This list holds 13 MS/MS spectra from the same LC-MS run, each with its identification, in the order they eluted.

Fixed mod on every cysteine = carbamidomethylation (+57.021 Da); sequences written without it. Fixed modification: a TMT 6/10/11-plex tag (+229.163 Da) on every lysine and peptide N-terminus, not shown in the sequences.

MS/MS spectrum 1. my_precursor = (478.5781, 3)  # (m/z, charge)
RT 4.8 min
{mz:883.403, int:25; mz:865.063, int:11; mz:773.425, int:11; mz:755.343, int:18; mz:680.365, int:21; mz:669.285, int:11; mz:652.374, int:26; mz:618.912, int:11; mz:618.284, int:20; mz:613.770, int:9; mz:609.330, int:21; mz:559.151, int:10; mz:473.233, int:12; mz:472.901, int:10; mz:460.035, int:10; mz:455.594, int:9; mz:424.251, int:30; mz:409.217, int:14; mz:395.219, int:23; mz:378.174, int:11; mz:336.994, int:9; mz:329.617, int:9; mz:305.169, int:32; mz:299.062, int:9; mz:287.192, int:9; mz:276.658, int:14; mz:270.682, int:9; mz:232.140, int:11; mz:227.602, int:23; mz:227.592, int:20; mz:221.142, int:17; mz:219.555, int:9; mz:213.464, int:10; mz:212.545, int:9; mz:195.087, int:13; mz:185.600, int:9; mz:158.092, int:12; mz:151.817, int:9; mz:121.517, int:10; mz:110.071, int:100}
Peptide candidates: {"GHQGAHQEQGR": 0.99}
Elemental formula: C55[13C]4H93N22[15N]O19; Explained intensity: 47%; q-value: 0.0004
Fragment assignments:
  110.071 immonium H
  305.169 b4^2+
  424.251 b2
  652.374 a5
  680.365 b5
  609.330 b4
  276.658 b3^2+
  409.217 b6^2+
  158.092 y1-NH3
  473.233 precursor-NH3^3+ isotope
  232.140 y2
  472.901 precursor-NH3^3+
  287.192 b1

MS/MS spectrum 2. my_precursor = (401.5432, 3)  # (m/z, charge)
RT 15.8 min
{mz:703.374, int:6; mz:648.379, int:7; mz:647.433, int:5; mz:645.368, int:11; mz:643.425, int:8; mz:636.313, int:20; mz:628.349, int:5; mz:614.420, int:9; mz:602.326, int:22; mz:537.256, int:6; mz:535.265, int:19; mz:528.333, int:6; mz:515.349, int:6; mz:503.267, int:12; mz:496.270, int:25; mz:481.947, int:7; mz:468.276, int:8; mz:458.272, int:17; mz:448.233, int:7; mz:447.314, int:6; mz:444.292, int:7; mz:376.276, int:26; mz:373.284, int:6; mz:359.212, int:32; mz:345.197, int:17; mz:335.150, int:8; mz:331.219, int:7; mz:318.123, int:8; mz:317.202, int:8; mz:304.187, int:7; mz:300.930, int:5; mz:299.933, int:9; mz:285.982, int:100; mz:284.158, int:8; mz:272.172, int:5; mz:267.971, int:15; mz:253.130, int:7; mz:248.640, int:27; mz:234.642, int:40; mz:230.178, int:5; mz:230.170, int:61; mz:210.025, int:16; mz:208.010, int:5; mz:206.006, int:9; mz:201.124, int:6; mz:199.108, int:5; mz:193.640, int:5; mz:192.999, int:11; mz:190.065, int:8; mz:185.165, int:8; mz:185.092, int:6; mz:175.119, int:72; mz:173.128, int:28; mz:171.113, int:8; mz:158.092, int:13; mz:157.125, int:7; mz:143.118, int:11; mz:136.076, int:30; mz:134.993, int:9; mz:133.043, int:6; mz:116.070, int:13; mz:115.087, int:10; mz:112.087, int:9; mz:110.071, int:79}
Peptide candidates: {"EHATSLCR": 0.99}
Elemental formula: C46[13C]4H84N15[15N]O16S; Explained intensity: 41%; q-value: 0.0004
Fragment assignments:
  110.071 immonium H
  175.119 y1
  230.170 whole tag
  359.212 b1
  248.640 b2^2+
  496.270 b2
  636.313 y5
  535.265 y4
  158.092 y1-NH3
  112.087 immonium R-NH3
  284.158 b3^2+
  468.276 a2
  335.150 y2
  318.123 y2-NH3
  448.233 y3
  331.219 a1
  133.043 immonium C(cam)

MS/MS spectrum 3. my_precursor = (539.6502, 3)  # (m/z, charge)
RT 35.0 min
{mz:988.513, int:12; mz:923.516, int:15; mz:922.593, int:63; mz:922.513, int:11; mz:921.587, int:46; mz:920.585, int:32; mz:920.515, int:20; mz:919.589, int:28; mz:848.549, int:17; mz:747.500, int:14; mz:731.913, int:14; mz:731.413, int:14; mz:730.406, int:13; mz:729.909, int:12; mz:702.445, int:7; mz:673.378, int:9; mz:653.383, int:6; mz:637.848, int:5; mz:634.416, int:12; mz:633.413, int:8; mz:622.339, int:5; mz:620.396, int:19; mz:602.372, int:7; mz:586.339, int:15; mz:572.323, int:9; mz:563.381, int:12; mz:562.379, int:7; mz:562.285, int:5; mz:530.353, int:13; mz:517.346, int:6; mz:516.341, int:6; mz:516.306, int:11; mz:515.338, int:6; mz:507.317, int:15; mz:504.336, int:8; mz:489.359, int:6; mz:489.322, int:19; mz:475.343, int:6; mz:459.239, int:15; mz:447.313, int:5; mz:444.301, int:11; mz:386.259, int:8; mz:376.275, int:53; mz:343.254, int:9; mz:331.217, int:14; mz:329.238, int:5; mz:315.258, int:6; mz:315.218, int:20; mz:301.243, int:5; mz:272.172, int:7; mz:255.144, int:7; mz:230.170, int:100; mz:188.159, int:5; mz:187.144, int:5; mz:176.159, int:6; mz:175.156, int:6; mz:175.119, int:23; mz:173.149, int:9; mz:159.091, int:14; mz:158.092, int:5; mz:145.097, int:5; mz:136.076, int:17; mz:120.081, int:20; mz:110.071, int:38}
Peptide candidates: {"IQDSLSDKPR": 0.90}
Elemental formula: C64[13C]8H123N17[15N]2O22; Explained intensity: 24%; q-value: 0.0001
Fragment assignments:
  230.170 whole tag
  175.119 y1
  315.218 y3^2+
  586.339 b3
  988.513 b7
  516.306 y7^2+
  343.254 b1
  673.378 b4
  272.172 y2
  255.144 y2-NH3
  315.258 a1
  158.092 y1-NH3
  637.848 y9^2+

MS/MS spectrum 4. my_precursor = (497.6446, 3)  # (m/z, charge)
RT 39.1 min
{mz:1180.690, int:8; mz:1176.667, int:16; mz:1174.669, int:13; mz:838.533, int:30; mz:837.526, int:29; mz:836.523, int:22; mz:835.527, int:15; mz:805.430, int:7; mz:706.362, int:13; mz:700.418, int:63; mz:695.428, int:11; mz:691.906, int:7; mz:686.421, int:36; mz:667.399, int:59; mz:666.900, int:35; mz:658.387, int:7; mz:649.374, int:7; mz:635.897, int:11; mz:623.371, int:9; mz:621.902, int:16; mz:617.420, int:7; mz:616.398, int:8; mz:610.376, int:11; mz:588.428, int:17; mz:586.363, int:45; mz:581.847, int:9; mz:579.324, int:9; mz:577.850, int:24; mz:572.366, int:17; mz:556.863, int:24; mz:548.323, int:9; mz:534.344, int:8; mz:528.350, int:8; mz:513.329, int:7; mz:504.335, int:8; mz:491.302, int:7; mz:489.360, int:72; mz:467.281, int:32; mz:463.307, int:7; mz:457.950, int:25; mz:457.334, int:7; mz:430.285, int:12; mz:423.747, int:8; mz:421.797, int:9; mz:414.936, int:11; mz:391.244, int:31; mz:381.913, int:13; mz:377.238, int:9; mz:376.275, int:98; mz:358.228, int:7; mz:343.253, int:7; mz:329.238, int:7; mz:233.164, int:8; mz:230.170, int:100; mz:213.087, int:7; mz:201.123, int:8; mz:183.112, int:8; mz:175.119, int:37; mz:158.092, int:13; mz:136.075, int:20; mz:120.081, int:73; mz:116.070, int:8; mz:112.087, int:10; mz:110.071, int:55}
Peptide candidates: {"VKVGVNGFGR": 0.90}
Elemental formula: C62[13C]8H117N17[15N]2O16; Explained intensity: 23%; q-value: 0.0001
Fragment assignments:
  230.170 whole tag
  120.081 immonium F
  175.119 y1
  556.863 b7^2+
  706.362 y7
  158.092 y1-NH3
  112.087 immonium R-NH3
  581.847 y9^2+
  421.797 b4^2+
  528.350 b6^2+
  805.430 y8
  329.238 b1

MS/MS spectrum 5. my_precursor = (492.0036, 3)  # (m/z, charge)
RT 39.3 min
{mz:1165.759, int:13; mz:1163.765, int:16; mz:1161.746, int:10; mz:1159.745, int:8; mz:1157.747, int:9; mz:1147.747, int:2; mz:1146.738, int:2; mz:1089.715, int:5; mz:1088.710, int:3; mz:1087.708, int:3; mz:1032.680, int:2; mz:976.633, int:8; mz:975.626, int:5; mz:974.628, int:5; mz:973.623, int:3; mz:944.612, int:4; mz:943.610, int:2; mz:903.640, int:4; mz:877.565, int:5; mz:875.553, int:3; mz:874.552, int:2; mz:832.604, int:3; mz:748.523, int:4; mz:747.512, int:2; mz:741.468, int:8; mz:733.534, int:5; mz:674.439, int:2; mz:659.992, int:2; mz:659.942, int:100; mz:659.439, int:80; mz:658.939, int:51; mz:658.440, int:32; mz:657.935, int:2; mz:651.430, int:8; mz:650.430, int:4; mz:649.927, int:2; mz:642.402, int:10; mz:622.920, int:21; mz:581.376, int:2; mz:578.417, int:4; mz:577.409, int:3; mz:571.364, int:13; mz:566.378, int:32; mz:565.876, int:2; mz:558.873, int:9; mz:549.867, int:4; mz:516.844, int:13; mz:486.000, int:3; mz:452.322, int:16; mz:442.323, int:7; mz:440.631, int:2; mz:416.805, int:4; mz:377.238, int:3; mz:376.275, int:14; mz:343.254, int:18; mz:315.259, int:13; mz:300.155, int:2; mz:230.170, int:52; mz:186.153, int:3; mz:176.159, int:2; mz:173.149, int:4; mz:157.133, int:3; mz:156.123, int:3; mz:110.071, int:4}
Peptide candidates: {"IVEAVKK": 0.99}
Elemental formula: C60[13C]12H127N12[15N]3O16; Explained intensity: 33%; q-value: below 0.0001
Fragment assignments:
  230.170 whole tag
  566.378 y6^2+
  343.254 b1
  452.322 y4^2+
  376.275 y1
  516.844 y5^2+
  315.259 a1
  571.364 b3
  642.402 b4
  741.468 b5
  442.323 b2
  733.534 y2
  549.867 b6^2+
  416.805 y3^2+
  903.640 y4
  832.604 y3
  486.000 precursor-H2O^3+
  1032.680 y5
  300.155 VEA internal

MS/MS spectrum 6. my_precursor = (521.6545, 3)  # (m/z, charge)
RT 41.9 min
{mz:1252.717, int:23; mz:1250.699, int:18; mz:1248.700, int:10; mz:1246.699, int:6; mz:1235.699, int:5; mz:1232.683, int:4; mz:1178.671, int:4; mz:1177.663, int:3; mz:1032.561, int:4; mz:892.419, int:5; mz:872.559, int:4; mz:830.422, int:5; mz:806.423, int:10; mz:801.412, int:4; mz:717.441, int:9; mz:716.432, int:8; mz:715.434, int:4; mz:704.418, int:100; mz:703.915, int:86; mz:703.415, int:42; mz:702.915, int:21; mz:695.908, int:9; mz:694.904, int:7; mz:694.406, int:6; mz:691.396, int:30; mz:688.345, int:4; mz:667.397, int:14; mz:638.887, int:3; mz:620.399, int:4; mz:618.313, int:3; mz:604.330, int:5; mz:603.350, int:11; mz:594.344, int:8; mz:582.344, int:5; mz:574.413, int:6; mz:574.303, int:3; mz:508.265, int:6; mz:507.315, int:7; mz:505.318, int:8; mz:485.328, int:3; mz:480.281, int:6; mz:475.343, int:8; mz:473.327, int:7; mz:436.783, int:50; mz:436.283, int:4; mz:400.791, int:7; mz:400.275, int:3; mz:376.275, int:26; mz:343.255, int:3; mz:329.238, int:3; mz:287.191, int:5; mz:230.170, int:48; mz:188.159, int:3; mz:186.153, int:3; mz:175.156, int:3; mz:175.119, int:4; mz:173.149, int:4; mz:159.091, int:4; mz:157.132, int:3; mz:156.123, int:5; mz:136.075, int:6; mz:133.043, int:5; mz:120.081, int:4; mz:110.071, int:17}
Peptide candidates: {"GLKDWEK": 0.99}
Elemental formula: C64[13C]12H122N13[15N]3O18; Explained intensity: 27%; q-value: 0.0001
Fragment assignments:
  436.783 b4^2+
  230.170 whole tag
  691.396 y3
  376.275 y1
  806.423 y4
  594.344 b6^2+
  505.318 y2
  287.191 b1
  582.344 y5^2+
  159.091 immonium W
  872.559 b4
  400.275 b2
  638.887 y6^2+

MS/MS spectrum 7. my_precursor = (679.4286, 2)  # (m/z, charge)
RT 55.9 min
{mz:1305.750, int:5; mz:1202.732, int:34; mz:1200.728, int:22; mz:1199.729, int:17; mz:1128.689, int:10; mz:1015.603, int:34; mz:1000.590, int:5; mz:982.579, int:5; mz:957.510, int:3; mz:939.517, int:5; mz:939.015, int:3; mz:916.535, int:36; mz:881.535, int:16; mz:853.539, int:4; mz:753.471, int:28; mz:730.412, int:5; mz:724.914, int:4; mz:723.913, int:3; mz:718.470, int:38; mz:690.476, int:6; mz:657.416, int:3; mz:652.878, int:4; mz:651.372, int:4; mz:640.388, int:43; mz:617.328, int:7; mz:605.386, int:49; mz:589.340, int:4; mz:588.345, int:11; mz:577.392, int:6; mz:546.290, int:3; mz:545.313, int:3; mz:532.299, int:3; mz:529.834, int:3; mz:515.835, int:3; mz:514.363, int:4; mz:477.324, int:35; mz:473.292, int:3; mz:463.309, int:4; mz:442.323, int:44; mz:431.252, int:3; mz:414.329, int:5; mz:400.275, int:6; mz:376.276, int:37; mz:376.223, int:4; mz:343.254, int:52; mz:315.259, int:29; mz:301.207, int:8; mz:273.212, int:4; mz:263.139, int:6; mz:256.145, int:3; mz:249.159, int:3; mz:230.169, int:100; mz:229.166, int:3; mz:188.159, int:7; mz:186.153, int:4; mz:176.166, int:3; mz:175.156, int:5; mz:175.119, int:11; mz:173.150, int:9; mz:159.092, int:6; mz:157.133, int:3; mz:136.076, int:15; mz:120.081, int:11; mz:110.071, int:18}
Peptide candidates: {"IVYLYTK": 0.99}
Elemental formula: C61[13C]8H110N10[15N]2O15; Explained intensity: 68%; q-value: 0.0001
Fragment assignments:
  230.169 whole tag
  343.254 b1
  605.386 b3
  442.323 b2
  640.388 y3
  718.470 b4
  376.276 y1
  916.535 y5
  477.324 y2
  1015.603 y6
  315.259 a1
  753.471 y4
  881.535 b5
  136.076 immonium Y
  577.392 a3
  263.139 VY internal
  690.476 a4
  414.329 a2
  982.579 b6
  376.223 VYL internal
  853.539 a5

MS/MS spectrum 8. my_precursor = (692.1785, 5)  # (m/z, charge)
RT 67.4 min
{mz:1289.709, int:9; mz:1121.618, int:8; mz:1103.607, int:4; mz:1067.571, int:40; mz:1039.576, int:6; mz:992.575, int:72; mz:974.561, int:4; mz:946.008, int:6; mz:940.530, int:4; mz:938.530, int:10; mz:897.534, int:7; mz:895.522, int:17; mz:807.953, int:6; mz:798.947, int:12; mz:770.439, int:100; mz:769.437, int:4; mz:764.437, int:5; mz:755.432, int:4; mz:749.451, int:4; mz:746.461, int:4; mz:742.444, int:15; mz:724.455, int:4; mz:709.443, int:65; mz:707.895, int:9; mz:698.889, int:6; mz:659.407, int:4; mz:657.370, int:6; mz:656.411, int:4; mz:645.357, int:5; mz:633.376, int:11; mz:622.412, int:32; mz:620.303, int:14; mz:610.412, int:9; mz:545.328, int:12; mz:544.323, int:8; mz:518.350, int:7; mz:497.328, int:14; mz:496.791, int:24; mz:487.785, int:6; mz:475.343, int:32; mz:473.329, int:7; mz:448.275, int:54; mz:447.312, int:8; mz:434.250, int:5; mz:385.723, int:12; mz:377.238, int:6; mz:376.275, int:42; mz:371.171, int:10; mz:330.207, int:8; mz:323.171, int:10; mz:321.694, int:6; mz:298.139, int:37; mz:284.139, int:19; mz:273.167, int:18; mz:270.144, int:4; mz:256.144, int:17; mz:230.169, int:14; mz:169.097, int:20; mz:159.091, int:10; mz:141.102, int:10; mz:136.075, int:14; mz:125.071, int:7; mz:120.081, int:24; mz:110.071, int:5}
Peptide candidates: {"GPLINSEFYTGWLDHWGKPHSTVK": 0.90}
Elemental formula: C154[13C]12H245N36[15N]3O41; Explained intensity: 19%; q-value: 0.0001
Fragment assignments:
  376.275 y1
  475.343 y2
  120.081 immonium F
  497.328 b3
  230.169 whole tag
  136.075 immonium Y
  159.091 immonium W
  610.412 b4
  897.534 y6
  110.071 immonium H
  656.411 y8^2+
  749.451 y9^2+
  724.455 b5
  940.530 b7

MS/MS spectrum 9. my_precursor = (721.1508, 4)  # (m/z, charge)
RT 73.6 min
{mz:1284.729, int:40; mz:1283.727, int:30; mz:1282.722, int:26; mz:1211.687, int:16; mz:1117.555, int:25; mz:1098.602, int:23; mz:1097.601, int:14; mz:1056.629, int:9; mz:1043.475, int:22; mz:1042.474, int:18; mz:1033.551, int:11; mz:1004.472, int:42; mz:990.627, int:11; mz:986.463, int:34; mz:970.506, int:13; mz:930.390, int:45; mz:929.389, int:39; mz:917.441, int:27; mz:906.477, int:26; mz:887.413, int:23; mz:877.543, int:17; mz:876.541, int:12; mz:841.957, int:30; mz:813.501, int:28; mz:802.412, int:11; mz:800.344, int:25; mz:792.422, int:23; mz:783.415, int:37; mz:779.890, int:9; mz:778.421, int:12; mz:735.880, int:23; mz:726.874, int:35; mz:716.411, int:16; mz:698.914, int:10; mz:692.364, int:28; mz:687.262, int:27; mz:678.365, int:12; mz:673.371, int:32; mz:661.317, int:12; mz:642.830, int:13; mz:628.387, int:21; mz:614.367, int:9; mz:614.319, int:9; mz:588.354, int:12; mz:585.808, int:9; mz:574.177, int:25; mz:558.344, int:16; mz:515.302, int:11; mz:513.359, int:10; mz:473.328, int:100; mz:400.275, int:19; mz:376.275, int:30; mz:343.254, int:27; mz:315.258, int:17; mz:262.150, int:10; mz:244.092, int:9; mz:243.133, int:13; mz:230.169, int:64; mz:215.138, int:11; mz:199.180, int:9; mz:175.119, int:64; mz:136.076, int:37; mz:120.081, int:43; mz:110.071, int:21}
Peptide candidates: {"IGDYVQQHGGVSLVEQLLQDPK": 0.99}
Elemental formula: C123[13C]8H211N31[15N]2O39; Explained intensity: 42%; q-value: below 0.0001
Fragment assignments:
  473.328 y2
  230.169 whole tag
  783.415 b13-H2O^2+
  136.076 immonium Y
  726.874 b12-H2O^2+
  841.957 b14^2+
  376.275 y1
  692.364 b11^2+
  343.254 b1
  906.477 b15^2+
  735.880 b12^2+
  792.422 b13^2+
  110.071 immonium H
  400.275 b2
  315.258 a1
  716.411 y4
  970.506 b16^2+
  642.830 b10^2+
  678.365 b4
  588.354 y3
  515.302 b3
  1033.551 b7
  585.808 b8^2+
  614.319 b9^2+

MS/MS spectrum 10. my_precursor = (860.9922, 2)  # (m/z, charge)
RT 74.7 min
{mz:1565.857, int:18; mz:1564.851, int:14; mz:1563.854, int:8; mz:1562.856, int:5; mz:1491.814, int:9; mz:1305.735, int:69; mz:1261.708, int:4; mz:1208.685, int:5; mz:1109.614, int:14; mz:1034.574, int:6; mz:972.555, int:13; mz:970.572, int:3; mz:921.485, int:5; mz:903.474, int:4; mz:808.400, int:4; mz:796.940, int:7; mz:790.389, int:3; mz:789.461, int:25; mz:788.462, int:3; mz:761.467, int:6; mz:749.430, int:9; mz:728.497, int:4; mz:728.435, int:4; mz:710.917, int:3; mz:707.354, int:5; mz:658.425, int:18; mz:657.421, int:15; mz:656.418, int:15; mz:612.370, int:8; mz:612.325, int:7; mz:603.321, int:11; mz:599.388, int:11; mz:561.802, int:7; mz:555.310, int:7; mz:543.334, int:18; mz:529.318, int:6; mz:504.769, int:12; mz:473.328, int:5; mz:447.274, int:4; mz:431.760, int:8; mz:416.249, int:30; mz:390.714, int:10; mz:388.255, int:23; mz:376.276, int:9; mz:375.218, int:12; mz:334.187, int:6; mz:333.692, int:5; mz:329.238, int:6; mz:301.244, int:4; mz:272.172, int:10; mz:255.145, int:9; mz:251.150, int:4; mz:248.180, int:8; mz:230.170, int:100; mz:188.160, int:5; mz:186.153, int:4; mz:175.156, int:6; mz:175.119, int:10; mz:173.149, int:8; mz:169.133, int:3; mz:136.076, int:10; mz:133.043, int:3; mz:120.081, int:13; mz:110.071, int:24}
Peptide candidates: {"WPVHLMETLLPR": 0.99}
Elemental formula: C78[13C]4H130N19[15N]O18S; Explained intensity: 53%; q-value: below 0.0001
Fragment assignments:
  230.170 whole tag
  1305.735 y11
  416.249 b1
  110.071 immonium H
  388.255 a1
  1109.614 y9
  972.555 y8
  599.388 y5
  603.321 b8-H2O^2+
  272.172 y2
  175.119 y1
  255.145 y2-NH3
  749.430 b4
  612.370 b3
  555.310 y9^2+
  612.325 b8^2+
  561.802 b7^2+
  334.187 PVH internal
  1208.685 y10
  707.354 PVHLME internal
  728.435 y6
  447.274 PVHL internal

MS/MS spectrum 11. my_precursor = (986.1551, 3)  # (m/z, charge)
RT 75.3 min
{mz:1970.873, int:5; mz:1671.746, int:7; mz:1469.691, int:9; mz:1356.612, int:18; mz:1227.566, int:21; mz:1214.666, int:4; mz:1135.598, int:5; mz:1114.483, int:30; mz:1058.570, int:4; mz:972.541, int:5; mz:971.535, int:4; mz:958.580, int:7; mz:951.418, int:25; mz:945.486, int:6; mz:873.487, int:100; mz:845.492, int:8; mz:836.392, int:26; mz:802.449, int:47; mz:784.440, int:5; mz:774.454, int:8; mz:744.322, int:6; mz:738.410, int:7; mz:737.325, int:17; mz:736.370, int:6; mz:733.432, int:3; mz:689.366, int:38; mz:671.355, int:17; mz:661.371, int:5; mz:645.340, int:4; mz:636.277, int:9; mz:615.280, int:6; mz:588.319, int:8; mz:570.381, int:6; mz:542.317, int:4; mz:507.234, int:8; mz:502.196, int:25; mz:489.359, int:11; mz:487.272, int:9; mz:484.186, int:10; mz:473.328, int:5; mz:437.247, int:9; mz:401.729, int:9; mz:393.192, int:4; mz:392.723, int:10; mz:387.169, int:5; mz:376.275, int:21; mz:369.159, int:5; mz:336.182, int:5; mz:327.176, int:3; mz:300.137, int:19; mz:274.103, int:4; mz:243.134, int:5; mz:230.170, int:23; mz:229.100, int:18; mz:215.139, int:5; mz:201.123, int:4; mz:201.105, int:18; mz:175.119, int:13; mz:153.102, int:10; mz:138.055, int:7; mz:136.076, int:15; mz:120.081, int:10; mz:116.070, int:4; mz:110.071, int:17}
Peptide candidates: {"GAETTLALPMASDLELYDVTENSMR": 0.99}
Elemental formula: C123[13C]4H207N30[15N]O45S2; Explained intensity: 74%; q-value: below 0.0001
Fragment assignments:
  873.487 b7
  802.449 b6
  689.366 b5
  1114.483 y9
  836.392 y7
  502.196 PMASD internal
  951.418 y8
  230.170 whole tag
  1227.566 y10
  300.137 PMA internal
  229.100 PM internal
  1356.612 y11
  201.105 PM-CO internal
  737.325 y6
  671.355 b5-H2O
  136.076 immonium Y
  175.119 y1
  1469.691 y12
  636.277 y5
  487.272 b3
  507.234 y4
  774.454 a6
  845.492 a7
  588.319 b4
  1671.746 y14
  615.280 PMASDL internal
  784.440 b6-H2O
  243.134 LE internal
  215.139 TL internal
  661.371 a5
  387.169 PMAS internal
  1970.873 y17
  201.123 VT internal
  274.103 ASD internal
  1214.666 b10
  393.192 y3

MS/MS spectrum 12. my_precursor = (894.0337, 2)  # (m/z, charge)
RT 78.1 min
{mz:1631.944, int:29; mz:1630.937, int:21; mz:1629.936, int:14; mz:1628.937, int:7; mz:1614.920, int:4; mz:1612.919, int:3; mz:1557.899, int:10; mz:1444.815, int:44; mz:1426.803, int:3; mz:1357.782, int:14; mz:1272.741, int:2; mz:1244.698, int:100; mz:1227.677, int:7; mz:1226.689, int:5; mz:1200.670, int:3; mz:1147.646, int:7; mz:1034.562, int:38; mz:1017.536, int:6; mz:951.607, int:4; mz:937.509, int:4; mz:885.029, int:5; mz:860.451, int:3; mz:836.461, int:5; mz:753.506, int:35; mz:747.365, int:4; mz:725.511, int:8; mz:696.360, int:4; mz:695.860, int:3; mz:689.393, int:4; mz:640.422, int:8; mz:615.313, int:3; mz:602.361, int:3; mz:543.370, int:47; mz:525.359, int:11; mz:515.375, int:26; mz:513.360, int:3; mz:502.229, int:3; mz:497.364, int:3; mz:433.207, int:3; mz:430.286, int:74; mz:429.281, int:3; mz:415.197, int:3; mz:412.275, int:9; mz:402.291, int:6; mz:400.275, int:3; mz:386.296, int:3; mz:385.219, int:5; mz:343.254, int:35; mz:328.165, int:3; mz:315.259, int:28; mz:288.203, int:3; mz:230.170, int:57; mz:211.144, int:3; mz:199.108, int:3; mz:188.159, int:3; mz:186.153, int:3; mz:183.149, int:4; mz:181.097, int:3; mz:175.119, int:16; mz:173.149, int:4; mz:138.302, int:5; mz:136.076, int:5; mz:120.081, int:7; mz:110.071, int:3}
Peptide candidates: {"ISLPLPTFSSLNLR": 0.99}
Elemental formula: C80[13C]4H140N19[15N]O22; Explained intensity: 81%; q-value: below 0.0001
Fragment assignments:
  1244.698 y11
  430.286 b2
  230.170 whole tag
  543.370 b3
  1444.815 y13
  1034.562 y9
  753.506 b5
  343.254 b1
  315.259 a1
  515.375 a3
  175.119 y1
  1357.782 y12
  525.359 b3-H2O
  412.275 b2-H2O
  725.511 a5
  640.422 b4
  1227.677 y11-NH3
  1147.646 y10
  120.081 immonium F
  1017.536 y9-NH3
  402.291 a2
  385.219 y3-NH3
  836.461 y7
  1226.689 y11-H2O
  885.029 precursor-H2O^2+
  183.149 LP-CO internal
  951.607 b7
  689.393 y6
  937.509 y8
  602.361 y5
  1426.803 y13-H2O
  199.108 PT internal
  211.144 LP internal
  181.097 PT-H2O internal
  433.207 PTFS internal
  288.203 y2
  1272.741 b10

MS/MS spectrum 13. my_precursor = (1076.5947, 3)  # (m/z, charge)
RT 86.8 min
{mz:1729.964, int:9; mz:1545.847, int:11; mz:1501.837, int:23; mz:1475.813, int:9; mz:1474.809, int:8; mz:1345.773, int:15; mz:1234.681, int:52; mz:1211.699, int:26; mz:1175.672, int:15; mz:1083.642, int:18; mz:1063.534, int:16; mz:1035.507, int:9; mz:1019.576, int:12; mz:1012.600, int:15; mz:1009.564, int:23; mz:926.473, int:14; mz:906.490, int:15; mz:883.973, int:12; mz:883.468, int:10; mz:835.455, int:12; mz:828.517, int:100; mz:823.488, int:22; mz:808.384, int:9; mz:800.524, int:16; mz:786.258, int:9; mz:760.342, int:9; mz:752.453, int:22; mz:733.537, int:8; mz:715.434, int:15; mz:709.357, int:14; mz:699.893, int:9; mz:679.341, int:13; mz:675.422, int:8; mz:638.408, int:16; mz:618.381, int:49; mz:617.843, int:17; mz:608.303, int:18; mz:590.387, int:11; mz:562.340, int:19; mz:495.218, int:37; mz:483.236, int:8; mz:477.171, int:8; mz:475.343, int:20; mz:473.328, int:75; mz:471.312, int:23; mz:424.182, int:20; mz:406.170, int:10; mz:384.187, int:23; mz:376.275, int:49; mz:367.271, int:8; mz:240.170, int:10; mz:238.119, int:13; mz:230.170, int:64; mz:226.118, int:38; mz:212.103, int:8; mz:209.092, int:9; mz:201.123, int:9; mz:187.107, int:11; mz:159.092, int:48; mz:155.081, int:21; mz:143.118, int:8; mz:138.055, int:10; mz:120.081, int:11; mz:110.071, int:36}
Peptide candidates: {"LQFPLPSAQWSLEPGIPQWANYVK": 0.99}
Elemental formula: C149[13C]8H233N33[15N]2O38; Explained intensity: 58%; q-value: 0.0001
Fragment assignments:
  828.517 b5
  230.170 whole tag
  1234.681 y8
  376.275 y1
  618.381 b3
  159.092 immonium W
  226.118 PQ internal
  1211.699 b9
  384.187 PSAQ internal
  1501.837 y11
  1009.564 y6
  471.312 b2
  823.488 y5
  752.453 y4
  155.081 PG internal
  475.343 y2
  1083.642 b8
  617.843 y8^2+
  638.408 y3
  800.524 a5
  1012.600 b7
  715.434 b4
  590.387 a3
  120.081 immonium F
  201.123 SL internal
  760.342 PQWANY internal
  483.236 PQWA internal

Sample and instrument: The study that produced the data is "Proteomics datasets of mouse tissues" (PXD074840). Sample from Mus musculus. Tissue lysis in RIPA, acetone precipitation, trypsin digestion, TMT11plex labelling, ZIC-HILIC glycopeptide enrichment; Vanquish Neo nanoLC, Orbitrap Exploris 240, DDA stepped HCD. Sample conditions: strain: C57BL/6N; sex: male and female mixed in TMT set. Protein cleavage by trypsin. For these measurements the instrument was Orbitrap Exploris 240 and fragmentation was done by HCD.